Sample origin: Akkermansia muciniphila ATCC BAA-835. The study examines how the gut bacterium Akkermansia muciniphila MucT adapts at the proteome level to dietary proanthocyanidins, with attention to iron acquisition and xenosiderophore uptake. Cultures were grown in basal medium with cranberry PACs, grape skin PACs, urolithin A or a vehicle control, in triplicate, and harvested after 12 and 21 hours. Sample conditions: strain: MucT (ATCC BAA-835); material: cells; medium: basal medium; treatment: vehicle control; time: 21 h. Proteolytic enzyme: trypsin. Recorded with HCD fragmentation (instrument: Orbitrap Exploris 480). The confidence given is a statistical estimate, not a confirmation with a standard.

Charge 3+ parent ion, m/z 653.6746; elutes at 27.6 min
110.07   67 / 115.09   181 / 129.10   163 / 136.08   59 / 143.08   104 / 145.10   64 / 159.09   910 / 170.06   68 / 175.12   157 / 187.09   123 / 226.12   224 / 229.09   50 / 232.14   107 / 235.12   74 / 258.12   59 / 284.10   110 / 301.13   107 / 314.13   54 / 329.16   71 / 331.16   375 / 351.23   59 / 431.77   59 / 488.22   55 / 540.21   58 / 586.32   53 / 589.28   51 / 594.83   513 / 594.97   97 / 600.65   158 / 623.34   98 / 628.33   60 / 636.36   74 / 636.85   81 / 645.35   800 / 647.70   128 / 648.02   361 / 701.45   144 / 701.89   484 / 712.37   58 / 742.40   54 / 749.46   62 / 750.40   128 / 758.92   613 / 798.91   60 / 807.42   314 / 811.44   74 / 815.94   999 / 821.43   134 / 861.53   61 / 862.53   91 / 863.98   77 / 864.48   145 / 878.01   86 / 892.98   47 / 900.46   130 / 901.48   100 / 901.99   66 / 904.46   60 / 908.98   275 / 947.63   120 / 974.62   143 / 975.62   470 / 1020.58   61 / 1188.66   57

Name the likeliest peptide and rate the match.
AAWNNITPQFDKLRER (0.90)

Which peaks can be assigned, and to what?
815.94 is y13(2+), 159.09 is immonium W, 645.35 is y10(2+), 758.92 is y12(2+), 594.83 is y9(2+), 701.89 is y11(2+), 807.42 is y13-NH3(2+), 908.98 is y14(2+), 226.12 is internal PQ, 115.09 is a2, 175.12 is y1, 701.45 is y5, 900.46 is y14-NH3(2+), 750.40 is y12-NH3(2+), 301.13 is internal WN, 143.08 is b2, 329.16 is b3, 351.23 is y5(2+), 258.12 is internal AW, 1188.66 is y9, 488.22 is internal PQFD, 586.32 is y9-NH3(2+), 229.09 is internal NN

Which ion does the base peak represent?
Peak m/z 815.94 -> y13(2+): the last 13 residues (NNITPQFDKLRER), charge 2+.

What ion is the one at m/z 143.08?
m/z 143.08 is due to b2, that is, the first 2 residues (AA), charge 1+.